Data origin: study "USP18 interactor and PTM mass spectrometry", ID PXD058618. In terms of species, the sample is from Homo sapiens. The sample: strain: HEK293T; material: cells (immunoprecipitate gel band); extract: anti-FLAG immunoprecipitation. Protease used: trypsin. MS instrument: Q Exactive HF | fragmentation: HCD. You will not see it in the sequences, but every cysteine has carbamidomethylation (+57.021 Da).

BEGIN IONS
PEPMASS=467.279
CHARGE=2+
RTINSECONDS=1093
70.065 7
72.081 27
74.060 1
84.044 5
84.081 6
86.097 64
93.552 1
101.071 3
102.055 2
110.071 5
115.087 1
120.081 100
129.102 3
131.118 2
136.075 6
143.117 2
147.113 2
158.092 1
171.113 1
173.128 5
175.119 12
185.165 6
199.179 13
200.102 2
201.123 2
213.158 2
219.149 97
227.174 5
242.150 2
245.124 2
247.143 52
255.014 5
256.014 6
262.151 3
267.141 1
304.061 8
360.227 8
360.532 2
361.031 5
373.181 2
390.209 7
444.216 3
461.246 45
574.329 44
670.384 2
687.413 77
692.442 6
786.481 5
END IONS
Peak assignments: 72.081 -> immonium V, 84.044 -> immonium Q-NH3, 86.097 -> immonium L/I, 101.071 -> immonium Q, 120.081 -> immonium F, 158.092 -> y1-NH3, 175.119 -> y1, 185.165 -> internal VL-CO, 199.179 -> internal LL-CO, 200.102 -> internal AQ, 213.158 -> internal VL, 219.149 -> a2, 227.174 -> internal LL, 245.124 -> y2-NH3, 247.143 -> b2, 262.151 -> y2, 360.227 -> b3, 373.181 -> y3-NH3, 390.209 -> y3, 444.216 -> y4-NH3, 461.246 -> y4, 574.329 -> y5, 670.384 -> y6-NH3, 687.413 -> y6, 786.481 -> y7
Candidates:
1. FVLLAQSR, probability 0.99
PTMs: none | Molecular formula: C43H72N12O11 | Theoretical neutral mass: 932.5444 Da | Explained intensity: 88% | Cleavages seen: 7 of 7 | Protein's organism: Homo sapiens | Neutral mass: 932.543 Da | Stretches of unproven order: none